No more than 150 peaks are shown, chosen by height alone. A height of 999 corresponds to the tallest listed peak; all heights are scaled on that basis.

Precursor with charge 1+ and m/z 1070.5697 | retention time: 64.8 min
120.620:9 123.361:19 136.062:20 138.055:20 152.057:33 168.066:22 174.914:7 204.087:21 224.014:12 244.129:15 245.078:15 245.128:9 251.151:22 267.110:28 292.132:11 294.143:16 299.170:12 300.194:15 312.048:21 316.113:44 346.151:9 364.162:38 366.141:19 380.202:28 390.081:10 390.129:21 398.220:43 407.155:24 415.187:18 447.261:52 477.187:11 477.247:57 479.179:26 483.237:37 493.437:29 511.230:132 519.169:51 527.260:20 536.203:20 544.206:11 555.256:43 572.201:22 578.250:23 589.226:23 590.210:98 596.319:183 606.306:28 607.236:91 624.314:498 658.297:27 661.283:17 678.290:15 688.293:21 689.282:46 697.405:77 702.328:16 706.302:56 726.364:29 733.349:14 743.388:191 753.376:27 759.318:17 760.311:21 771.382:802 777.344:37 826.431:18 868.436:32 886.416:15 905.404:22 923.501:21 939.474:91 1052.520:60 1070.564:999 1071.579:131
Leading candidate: FPEHIFPAL (confident, 99%)
PTMs: none; Molecular formula: C54H75N11O12; Share of listed intensity explained: 71%; Bonds covered: 8 of 8; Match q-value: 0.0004; Protein match: Actin-related protein 2 (ACTR2, P61160); Species: Homo sapiens; Precursor neutral mass: 1069.562 Da
Peak assignments:
m/z 245.128: b2
m/z 251.151: internal HI
m/z 267.110: internal EH
m/z 300.194: y3
m/z 346.151: internal PEH-18
m/z 364.162: internal PEH
m/z 398.220: internal HIF
m/z 447.261: y4
m/z 477.247: internal PEHI
m/z 483.237: a4
m/z 511.230: b4
m/z 527.260: internal EHIF
m/z 596.319: a5
m/z 606.306: b5-18
m/z 624.314: b5
m/z 697.405: y6
m/z 743.388: a6
m/z 753.376: b6-18
m/z 771.382: b6
m/z 868.436: b7
m/z 923.501: y8
m/z 939.474: b8
m/z 1070.564: parent
Probable second peptide in the scan: QYDEAVAQF/1 at m/z 1070.49, with b2 292.132, y2 294.143, b3 407.155, b4 536.203, b5 607.236, b6 706.302, b7 777.344, b8 905.404

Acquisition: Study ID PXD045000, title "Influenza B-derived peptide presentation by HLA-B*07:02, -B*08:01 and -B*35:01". In terms of species, the sample is from Homo sapiens. Conditions of this sample: strain: C1R.B*35:01; material: B-lymphoblastoid cells; genotype: transfected with HLA-B*35:01; treatment: uninfected; extract: HLA class I peptides immunopurified with W6/32 antibody; fraction: pool 6. Sample preparation did not include digestion with a protease. The mass spectrometer was Q Exactive.